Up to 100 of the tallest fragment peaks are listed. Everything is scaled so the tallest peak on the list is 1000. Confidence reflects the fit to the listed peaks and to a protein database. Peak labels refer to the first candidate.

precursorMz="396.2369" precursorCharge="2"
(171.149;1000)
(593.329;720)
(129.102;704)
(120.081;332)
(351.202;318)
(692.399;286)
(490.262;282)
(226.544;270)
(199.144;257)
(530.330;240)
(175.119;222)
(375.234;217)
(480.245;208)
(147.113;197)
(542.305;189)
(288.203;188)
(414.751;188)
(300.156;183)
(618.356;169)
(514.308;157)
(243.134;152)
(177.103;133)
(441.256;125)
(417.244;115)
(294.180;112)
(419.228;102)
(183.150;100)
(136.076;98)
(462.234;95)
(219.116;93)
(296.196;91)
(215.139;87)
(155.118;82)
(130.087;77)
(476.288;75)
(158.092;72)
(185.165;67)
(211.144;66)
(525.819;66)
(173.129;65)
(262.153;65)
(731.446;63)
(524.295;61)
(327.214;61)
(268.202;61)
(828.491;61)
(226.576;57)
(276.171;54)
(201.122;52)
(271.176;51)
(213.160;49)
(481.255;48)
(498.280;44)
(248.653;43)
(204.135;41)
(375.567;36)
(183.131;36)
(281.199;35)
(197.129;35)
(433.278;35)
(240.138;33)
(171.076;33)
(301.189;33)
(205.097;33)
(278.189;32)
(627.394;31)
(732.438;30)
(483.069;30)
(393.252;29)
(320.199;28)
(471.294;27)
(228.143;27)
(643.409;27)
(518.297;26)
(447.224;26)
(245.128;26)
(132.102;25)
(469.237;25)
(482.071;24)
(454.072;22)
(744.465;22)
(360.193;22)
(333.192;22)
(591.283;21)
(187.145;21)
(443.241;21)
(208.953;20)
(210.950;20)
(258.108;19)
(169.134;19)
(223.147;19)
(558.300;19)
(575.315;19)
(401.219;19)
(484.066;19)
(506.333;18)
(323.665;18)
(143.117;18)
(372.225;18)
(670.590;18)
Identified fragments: {"120.081": "immonium F", "129.102": "y1-H2O", "130.087": "y1-NH3", "147.113": "y1", "171.149": "a2", "199.144": "b2", "276.171": "y2-H2O", "294.180": "y2", "300.156": "internal-LEG", "333.192": "y3-H2O", "351.202": "y3", "447.224": "internal-LEGF", "462.234": "y4-H2O", "480.245": "y4", "575.315": "y5-H2O", "593.329": "y5", "692.399": "y6"}
Call: VVLEGFK, probability 99%
Modifications: none
Chemical formula: C38H62N8O10
Intensity explained: 45%
Bonds covered: 6 of 6

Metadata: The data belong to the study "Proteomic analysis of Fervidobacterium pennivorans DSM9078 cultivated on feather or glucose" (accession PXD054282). Species: Fervidobacterium pennivorans DSM 9078. Proteins were subjected to digestion with trypsin. The mass spectrometer used for acquisition was Orbitrap Exploris 480.